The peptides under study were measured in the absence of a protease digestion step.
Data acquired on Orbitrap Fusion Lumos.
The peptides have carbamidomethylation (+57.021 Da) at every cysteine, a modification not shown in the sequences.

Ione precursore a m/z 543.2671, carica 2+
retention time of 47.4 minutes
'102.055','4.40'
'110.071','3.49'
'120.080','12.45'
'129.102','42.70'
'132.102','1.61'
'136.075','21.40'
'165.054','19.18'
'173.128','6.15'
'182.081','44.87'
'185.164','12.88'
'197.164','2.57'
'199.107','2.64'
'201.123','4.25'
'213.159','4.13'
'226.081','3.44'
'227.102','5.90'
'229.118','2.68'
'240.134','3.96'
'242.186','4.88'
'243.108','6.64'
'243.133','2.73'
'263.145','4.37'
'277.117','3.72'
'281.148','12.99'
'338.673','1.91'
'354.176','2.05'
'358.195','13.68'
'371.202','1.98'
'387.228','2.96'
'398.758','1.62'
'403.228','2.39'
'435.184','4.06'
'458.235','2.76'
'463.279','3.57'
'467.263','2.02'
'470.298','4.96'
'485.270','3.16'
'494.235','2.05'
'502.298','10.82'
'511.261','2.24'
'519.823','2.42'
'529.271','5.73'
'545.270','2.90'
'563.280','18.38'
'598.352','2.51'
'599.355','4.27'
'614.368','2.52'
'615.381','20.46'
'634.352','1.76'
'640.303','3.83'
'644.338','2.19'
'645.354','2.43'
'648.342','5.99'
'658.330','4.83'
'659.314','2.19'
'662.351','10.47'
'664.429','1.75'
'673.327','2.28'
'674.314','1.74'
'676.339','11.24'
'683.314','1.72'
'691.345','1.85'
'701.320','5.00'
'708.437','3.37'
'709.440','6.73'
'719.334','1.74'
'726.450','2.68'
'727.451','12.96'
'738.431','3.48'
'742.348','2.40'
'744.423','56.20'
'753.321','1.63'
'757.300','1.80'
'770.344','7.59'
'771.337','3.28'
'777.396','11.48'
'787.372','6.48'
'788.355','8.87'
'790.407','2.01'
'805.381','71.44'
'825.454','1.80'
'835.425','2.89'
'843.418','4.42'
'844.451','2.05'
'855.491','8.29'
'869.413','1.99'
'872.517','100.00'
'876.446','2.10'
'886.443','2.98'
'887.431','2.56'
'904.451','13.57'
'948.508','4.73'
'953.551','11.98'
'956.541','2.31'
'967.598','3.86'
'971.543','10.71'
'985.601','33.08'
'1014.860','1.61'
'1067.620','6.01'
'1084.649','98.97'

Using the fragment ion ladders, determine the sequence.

The precursor sits at m/z 543.2671 with charge 2+, so the neutral mass is 1084.520 Da.

y ladder as read from the C-terminus, with water plus a proton (19.018) as the base:
y1 182.081: +163.063 = Y
y2 281.148: +99.067 = V
y(n) 843.418: +562.270 = a gap, not read here
Interval from the last y ion to the full peptide (MH+): 242.11 = a gap that fits E + L/I, or N + Q (order open)

b series read N-terminus first; origin at a proton (1.007):
b2 243.108: +242.101 = a gap that fits N + Q (order open)
b3 371.202: +128.094 = K
b4 458.235: +87.033 = S
b5 529.271: +71.036 = A
b6 676.339: +147.068 = F
b7 805.381: +129.042 = E
b8 904.451: +99.070 = V
Taking water and the last b ion from MH+ leaves 163.07 = Y

From these steps alone: <242.101>KSAFEVY.

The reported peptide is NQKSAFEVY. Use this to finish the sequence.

Gap 242.101 -> NQ (242.102)
Calculated mass 1084.519 Da; observed 1084.520 Da.

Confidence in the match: 0.99
Marked peaks: 182.081 (y1 +Y), 281.148 (y2 +V), 843.418 (y7), 243.108 (b2 +NQ), 371.202 (b3 +K), 458.235 (b4 +S), 529.271 (b5 +A), 676.339 (b6 +F), 338.673 (b6²⁺), 805.381 (b7 +E), 904.451 (b8 +V), 226.081 (b2-NH3), 354.176 (b3-NH3), 511.261 (b5-H2O), 658.330 (b6-H2O), 659.314 (b6-NH3), 787.372 (b7-H2O), 788.355 (b7-NH3), 886.443 (b8-H2O), 887.431 (b8-NH3), 648.342 (a6), 435.184 (int. SAFE), 102.055 (imm E), 120.080 (imm F), 136.075 (imm Y)
Likely also present: VLKEIVERV (2+), giving 213.159 (b2), 403.228 (y3), 470.298 (b4), 502.298 (y4), 615.381 (y5), 744.423 (y6), 872.517 (y7), 985.601 (y8)